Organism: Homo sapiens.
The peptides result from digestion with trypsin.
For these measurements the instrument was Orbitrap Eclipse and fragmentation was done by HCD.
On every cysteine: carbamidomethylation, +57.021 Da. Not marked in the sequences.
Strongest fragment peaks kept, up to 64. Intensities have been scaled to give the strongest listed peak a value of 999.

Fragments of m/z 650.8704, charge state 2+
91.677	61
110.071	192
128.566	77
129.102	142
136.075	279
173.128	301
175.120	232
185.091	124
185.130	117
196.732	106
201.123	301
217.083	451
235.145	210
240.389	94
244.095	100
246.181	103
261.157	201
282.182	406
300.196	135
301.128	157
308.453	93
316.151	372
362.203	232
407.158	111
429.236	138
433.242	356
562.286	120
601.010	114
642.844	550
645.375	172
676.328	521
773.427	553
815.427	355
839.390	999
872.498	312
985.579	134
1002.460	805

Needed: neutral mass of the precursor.
1299.726 Da; that is (m/z − 1.00728) times 2.

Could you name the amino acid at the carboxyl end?
Arginine (R).

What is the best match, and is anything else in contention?
- SEVLVQQTLQR (90%)

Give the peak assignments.
y1 175.12; b2 217.08; b3 316.15; b4 429.24; y5 645.38; y6 773.43; y7 872.50; y8 985.58
Likely interfering peptide: ISVYYNEATGGK/2 at m/z 651.33, with b2 201.12; y3 261.16; y4 362.20; y5 433.24; y6 562.29; y7 676.33; y8 839.39; y9 1002.46